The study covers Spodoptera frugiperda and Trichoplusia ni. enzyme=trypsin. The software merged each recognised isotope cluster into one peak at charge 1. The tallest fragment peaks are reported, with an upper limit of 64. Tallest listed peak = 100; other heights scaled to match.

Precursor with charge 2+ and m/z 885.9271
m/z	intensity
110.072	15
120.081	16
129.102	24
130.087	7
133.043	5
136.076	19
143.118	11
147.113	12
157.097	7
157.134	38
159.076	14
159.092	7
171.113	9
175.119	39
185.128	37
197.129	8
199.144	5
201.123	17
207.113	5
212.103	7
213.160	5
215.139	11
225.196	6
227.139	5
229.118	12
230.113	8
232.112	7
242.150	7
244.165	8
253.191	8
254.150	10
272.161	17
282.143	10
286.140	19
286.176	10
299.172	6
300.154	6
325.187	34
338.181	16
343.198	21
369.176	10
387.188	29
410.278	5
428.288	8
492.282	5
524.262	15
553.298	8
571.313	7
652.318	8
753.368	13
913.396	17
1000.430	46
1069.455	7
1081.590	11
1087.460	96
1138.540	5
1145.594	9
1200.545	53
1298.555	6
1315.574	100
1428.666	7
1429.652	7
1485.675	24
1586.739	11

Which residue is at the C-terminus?
Residue: arginine (R).

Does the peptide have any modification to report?
Yes. To report: carbamidomethylation on C10.

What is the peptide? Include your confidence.
ALTGIDLSSC[+57.0215]TQWYR (99%)

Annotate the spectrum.
| m/z | ion |
|---|---|
| 133.043 | imm C(cam) |
| 136.076 | imm Y |
| 143.118 | int(GI-CO) |
| 157.134 | a2 |
| 159.076 | int(TG) |
| 159.092 | imm W |
| 171.113 | int(GI) |
| 175.119 | y1 |
| 185.128 | b2 |
| 197.129 | int(LT-H2O) |
| 201.123 | int(LS) |
| 212.103 | int(TQ-H2O) |
| 215.139 | int(LT) |
| 229.118 | int(ID) |
| 230.113 | int(TQ) |
| 254.150 | int(LTG-H2O) |
| 272.161 | int(LTG) |
| 286.140 | int(GID) |
| 286.176 | b3 |
| 325.187 | b4-H2O |
| 338.181 | y2 |
| 343.198 | b4 |
| 387.188 | int(TGID) |
| 524.262 | y3 |
| 553.298 | b6-H2O |
| 571.313 | b6 |
| 652.318 | y4 |
| 753.368 | y5 |
| 913.396 | y6 |
| 1000.430 | y7 |
| 1069.455 | y8-H2O |
| 1087.460 | y8 |
| 1200.545 | y9 |
| 1298.555 | y10-NH3 |
| 1315.574 | y10 |
| 1428.666 | y11 |
| 1485.675 | y12 |
| 1586.739 | y13 |

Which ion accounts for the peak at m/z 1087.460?
m/z 1087.460 is due to y8, that is, the last 8 residues (SSCTQWYR), charge 1+.

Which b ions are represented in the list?
b2, b3, b4 and b6.